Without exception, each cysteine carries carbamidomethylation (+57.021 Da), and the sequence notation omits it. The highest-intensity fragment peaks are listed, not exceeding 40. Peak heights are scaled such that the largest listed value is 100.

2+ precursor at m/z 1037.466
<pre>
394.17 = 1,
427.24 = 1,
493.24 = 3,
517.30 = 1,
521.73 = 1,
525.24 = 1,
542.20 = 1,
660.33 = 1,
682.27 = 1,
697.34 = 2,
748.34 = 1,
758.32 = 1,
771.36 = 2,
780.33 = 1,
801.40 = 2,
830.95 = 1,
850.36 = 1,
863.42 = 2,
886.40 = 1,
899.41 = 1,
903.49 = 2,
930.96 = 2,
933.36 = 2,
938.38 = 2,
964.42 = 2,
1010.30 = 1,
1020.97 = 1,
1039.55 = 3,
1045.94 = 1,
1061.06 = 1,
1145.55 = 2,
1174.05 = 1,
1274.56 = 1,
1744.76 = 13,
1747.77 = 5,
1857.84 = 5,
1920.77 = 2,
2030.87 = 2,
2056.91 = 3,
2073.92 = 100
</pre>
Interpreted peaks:
493.24 → y4+
863.42 → y8+
1744.76 → y16+
1857.84 → y17+ +L
2073.92 → prec+
Leading candidate: TDLPTWSAAMDAGLESMQK plus a sodium ion in place of a proton (+21.982 Da), site not determined
Confidence: low
Observed mass: 2072.917 Da

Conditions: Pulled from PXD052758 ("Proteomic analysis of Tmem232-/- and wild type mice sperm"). Taxon: Mus musculus. Recorded for this sample: material: sperm from caudal epididymis; time: 8 weeks old; multiplexed genotypes: Tmem232 knockout and wild type. The protease here was trypsin. Instrument of acquisition: timsTOF Pro. Fragment peaks have been charge-reduced to 1+ wherever their charge could be determined.